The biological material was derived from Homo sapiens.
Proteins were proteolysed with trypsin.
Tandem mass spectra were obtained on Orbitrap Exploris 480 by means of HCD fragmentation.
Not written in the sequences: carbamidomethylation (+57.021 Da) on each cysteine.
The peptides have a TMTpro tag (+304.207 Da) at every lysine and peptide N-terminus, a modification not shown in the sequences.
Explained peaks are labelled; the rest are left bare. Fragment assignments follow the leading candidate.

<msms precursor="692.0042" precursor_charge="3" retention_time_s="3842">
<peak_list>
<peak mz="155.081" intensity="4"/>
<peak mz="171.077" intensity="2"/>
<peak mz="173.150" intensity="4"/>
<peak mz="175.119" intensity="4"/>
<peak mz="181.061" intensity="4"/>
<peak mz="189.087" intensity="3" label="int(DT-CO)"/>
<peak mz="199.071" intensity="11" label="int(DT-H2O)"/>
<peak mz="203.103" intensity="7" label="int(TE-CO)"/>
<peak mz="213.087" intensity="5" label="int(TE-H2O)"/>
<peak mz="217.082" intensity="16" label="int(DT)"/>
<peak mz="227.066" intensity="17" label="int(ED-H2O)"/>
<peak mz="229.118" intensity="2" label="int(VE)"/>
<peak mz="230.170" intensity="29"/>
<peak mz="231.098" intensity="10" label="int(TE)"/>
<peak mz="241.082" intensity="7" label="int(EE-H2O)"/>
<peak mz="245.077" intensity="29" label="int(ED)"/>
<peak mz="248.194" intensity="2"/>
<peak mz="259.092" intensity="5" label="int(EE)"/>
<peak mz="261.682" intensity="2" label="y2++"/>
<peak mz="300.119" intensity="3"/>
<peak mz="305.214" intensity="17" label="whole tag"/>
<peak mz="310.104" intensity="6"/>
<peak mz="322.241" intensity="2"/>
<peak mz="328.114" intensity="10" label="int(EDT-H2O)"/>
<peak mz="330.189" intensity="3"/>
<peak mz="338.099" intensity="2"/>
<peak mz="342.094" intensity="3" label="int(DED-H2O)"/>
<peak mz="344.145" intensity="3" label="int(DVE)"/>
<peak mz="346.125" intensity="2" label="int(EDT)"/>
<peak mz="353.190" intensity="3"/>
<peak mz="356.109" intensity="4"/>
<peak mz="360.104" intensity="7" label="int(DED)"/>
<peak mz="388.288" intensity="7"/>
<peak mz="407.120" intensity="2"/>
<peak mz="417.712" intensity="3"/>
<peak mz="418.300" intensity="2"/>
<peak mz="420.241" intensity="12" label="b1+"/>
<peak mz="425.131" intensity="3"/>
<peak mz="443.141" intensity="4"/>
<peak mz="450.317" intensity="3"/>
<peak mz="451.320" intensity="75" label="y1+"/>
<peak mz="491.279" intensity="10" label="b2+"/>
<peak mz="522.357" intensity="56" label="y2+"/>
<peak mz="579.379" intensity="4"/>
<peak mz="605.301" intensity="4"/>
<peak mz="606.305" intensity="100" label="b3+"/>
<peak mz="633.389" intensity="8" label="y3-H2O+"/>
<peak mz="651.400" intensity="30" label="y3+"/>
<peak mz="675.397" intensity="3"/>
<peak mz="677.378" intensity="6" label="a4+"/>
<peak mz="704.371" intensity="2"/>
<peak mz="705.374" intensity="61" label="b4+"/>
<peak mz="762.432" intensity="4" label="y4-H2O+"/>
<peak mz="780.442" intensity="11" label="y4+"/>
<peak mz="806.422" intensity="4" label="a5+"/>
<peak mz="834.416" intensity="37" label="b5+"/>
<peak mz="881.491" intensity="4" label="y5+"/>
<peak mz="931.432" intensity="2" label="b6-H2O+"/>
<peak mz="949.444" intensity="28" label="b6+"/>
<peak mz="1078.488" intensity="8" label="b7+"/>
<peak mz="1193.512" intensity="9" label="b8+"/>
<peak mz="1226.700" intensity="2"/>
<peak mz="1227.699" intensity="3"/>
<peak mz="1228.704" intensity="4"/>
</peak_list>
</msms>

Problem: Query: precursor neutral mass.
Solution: 2072.991 Da. Working: subtract the proton mass 1.00728 from the m/z, then multiply by 3.

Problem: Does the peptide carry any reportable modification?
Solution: Negative.

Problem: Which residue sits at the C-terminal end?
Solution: The residue is lysine (K).

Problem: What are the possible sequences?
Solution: {"DADVEDEDTEEAK": "confident, 99%"}

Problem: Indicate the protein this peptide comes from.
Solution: RNA helicase aquarius (AQR, O60306), residues 763 to 775.

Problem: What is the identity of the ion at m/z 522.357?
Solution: The peak at m/z 522.357 belongs to y2+, i.e. the last 2 residues (AK), charge 1+.

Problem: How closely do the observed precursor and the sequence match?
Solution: theoretical_mz=692.0034; error=+1.2 ppm.

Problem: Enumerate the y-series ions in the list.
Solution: y1, y2, y3, y4 and y5.